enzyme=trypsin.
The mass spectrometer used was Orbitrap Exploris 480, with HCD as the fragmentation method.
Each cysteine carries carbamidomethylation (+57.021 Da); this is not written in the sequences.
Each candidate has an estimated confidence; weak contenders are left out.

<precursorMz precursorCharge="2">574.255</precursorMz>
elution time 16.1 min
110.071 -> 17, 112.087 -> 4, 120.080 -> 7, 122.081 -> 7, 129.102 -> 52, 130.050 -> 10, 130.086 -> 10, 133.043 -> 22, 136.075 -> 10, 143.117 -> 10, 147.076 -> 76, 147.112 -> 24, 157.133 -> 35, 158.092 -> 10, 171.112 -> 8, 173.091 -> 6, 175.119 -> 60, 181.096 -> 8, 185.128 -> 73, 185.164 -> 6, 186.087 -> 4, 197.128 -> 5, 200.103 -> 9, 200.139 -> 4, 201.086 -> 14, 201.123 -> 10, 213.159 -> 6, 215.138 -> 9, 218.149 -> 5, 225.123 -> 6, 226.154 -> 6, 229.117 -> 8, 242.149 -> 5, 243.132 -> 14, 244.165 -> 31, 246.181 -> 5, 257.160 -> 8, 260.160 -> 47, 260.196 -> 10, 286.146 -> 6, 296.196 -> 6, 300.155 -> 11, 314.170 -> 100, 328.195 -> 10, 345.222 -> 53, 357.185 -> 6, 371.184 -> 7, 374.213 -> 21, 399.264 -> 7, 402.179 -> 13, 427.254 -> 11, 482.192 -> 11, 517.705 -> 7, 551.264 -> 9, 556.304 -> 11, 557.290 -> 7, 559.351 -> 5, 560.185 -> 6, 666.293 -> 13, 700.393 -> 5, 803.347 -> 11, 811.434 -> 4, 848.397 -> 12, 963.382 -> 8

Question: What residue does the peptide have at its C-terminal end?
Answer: K = lysine.

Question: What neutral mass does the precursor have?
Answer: 1146.495 Da, where the mass equals 2 times (m/z − 1.00728).

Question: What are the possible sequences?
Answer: LACHDFCPK (99%)

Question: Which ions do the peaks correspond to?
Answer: 110.07 [Imm-H], 120.08 [Imm-F], 129.10 [y(1)-H2O], 130.09 [y(1)-NH3], 133.04 [Imm-C(cam)], 147.11 [y(1)], 157.13 [a(2)], 185.13 [b(2)], 226.15 [y(2)-H2O], 244.17 [y(2)], 402.18 [y(6)²⁺], 482.19 [y(7)²⁺], 517.71 [y(8)²⁺], 551.26 [y(4)], 666.29 [y(5)], 803.35 [y(6)], 963.38 [y(7)]

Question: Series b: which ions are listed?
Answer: b2.

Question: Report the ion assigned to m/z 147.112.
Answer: The m/z 147.112 peak is y(1), meaning the last residue (K), charge 1+.

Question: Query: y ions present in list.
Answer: y1, y2, y4, y5, y6, y7 and y8.